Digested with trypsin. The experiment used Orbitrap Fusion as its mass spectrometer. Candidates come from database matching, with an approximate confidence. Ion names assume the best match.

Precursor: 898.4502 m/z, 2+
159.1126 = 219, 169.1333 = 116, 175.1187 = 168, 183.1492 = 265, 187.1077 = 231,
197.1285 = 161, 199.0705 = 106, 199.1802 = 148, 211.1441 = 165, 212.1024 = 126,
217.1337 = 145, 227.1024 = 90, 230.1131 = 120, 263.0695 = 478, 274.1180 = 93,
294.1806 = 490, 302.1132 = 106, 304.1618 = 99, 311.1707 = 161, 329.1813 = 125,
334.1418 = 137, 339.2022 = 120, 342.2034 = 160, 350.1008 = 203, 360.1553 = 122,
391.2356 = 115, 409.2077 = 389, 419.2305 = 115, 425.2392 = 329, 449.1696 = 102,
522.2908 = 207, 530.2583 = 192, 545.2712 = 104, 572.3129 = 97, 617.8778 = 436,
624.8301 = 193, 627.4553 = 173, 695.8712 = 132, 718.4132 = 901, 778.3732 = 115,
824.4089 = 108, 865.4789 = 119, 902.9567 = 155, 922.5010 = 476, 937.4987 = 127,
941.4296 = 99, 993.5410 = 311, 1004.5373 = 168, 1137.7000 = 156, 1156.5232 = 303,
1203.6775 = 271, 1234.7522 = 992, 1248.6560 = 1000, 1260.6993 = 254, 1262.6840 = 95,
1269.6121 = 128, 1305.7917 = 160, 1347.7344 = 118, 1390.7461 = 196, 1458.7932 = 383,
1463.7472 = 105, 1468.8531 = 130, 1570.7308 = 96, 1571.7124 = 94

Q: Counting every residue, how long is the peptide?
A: Peptide length = 17 residues.

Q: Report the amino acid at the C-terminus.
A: K, that is, lysine.

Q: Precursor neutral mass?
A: 1794.886 Da, from (m/z − 1.00728) × 2.

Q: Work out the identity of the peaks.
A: a2 (159.11) | b2 (187.11) | y2 (294.18) | b3 (334.14) | internal GPLA (339.20) | internal M[Oxidation]DS (350.10) | y3 (409.21) | internal PVID (425.24) | b4 (449.17) | y4 (522.29) | y6 (718.41) | y7 (865.48) | y8 (922.50) | y9 (993.54) | y11 (1203.68) | y12 (1260.70) | y13 (1347.73)

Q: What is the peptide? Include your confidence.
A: SVM[Oxidation]DSGPLAGFPVIDFK
Probability: 99%
Another precursor seems to contribute: QTVYAPPAGAVDLLLIR (2+, m/z 899.02): y1 (175.12) | b2 (230.11) | b3 (329.18) | y5 (627.46) | y11 (1137.70) | y12 (1234.75) | y13 (1305.79) | y14 (1468.85)